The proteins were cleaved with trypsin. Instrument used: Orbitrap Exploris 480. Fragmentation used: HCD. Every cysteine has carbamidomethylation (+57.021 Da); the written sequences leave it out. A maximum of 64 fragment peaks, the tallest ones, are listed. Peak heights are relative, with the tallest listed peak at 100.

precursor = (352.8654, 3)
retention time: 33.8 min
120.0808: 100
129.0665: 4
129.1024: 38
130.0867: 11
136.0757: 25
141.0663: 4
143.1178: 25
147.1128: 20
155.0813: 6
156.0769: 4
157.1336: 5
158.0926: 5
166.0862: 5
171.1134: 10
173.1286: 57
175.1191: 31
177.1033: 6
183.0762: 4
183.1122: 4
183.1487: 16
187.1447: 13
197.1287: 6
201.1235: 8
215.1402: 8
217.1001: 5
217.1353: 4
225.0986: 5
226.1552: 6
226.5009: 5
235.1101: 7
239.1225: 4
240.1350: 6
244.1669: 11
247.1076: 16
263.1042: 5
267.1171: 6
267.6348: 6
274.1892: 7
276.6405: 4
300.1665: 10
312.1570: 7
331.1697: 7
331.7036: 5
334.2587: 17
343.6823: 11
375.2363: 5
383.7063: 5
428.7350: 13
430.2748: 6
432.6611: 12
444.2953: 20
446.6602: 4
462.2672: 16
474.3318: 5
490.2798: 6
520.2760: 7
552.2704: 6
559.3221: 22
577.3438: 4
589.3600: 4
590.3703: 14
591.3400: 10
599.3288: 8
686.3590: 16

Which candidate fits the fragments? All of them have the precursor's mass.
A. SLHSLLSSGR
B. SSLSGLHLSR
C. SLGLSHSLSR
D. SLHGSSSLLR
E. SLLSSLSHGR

Candidate C, SLGLSHSLSR.

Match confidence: almost certain, 99%
Fragment assignments:
158.0926 → y1-NH3
173.1286 → a2
175.1191 → y1
183.1122 → b2-H2O
201.1235 → b2
240.1350 → b3-H2O
300.1665 → y5++
343.6823 → y6++
375.2363 → y3
428.7350 → y8++
462.2672 → y4
599.3288 → y5
686.3590 → y6